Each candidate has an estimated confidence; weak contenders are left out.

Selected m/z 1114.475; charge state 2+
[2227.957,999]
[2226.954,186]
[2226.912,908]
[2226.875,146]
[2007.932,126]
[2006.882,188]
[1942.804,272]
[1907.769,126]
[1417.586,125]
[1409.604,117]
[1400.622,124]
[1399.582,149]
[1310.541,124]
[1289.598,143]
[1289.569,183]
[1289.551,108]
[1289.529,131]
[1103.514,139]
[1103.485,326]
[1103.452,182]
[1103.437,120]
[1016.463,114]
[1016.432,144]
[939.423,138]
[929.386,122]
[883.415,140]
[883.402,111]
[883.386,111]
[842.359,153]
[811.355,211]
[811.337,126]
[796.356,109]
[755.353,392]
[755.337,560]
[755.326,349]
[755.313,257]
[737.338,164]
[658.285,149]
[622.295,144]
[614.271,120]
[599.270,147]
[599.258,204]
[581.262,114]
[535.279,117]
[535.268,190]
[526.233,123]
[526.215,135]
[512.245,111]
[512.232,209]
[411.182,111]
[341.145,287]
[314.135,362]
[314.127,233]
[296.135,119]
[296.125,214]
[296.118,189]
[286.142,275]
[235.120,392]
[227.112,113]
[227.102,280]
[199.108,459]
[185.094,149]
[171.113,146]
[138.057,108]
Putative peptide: TPSPESPDQWSSSSPHSNVSD
Estimated confidence: secure, 99%
Not ruled out: none close
Calculated monoisotopic mass: 2226.9301 Da
Cleavages seen: 12 of 20
Protein match: Neurogenic locus notch homolog protein 1 (NOTCH1, P46531)
Residues: 2511-2531
Organism: Homo sapiens
Precursor neutral mass: 2226.935 Da
Labelled peaks:
171.11  a2
199.11  b2
286.14  b3
296.13  int SPE-H2O
314.14  int SPE
341.15  int PDQ
512.23  b5
526.22  int PESPD
581.26  b6-H2O
599.27  b6
622.30  int PHSNVS
658.29  y6
755.34  y7
811.36  b8
842.36  y8
929.39  y9
939.42  b9
1016.43  y10
1103.45  y11
1289.53  y12
1399.58  y13-H2O
1417.59  y13
1942.80  y18

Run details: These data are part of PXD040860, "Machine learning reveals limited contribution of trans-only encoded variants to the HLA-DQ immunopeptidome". The sample under study is from Homo sapiens. Conditions of this sample: run type: fraction series; strain: IHW09090; material: HLA-homozygous B lymphoblastoid cells; medium: RPMI with 15% fetal bovine serum and sodium pyruvate; extract: HLA-DQ-bound peptides (SPVL3 antibody affinity eluate); fraction: RP-HPLC fraction 18. The peptides were analyzed without enzymatic digestion. These spectra were measured on TripleTOF 5600.